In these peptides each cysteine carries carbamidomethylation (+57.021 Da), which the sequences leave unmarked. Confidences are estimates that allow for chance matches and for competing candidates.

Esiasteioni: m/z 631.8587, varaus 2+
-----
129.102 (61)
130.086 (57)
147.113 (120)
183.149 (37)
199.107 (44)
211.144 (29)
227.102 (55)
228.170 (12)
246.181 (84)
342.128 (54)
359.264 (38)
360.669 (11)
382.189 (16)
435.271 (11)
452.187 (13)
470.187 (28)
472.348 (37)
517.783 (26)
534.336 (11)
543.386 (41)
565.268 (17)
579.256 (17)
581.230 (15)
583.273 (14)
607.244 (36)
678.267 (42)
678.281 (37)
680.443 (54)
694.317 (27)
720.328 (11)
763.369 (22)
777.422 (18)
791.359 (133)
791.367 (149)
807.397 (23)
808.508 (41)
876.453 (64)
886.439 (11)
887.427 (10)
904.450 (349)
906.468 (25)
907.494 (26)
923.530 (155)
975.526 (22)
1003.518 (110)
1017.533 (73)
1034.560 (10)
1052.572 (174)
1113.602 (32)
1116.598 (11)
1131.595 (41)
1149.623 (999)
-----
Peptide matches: {"IPEDQHALLVK": "99%"}
PTMs: none
Chemical formula: C57H95N15O17
Monoisotopic mass: 1261.7030 Da
Precursor mass error: -0.2 ppm
Share of listed intensity explained: 84%
Order not fixed by the main ion series: none
Identified fragments: 129.10 = y1-H2O | 130.09 = y1-NH3 | 147.11 = y1 | 183.15 = a2 | 199.11 = int. PE-CO | 211.14 = b2 | 227.10 = int. PE | 228.17 = y2-H2O | 246.18 = y2 | 342.13 = int. PED | 359.26 = y3 | 360.67 = b6++ | 435.27 = int. HALL | 452.19 = int. DQHA | 470.19 = int. PEDQ | 472.35 = y4 | 517.78 = y9-H2O++ | 543.39 = y5 | 583.27 = b5 | 607.24 = int. PEDQH | 678.28 = int. PEDQHA | 680.44 = y6 | 720.33 = b6 | 763.37 = a7 | 791.37 = b7 | 808.51 = y7 | 876.45 = a8 | 886.44 = b8-H2O | 887.43 = b8-NH3 | 904.45 = b8 | 923.53 = y8 | 1017.53 = b9 | 1034.56 = y9-H2O | 1052.57 = y9 | 1116.60 = b10 | 1149.62 = y10

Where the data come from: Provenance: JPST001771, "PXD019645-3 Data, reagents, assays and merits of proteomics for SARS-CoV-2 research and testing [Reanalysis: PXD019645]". The study provides deep proteomes of cell line models used in SARS-CoV-2 research (Calu-3, Caco-2, ACE2-transfected A549, Vero E6) and follows proteome changes upon SARS-CoV-2 infection of Vero E6 cells. It also builds spectral libraries for DIA and PRM assays of viral proteins. Conditions of this sample: material: cells. Digestion enzyme: trypsin. The mass spectrometer was Orbitrap Fusion Lumos.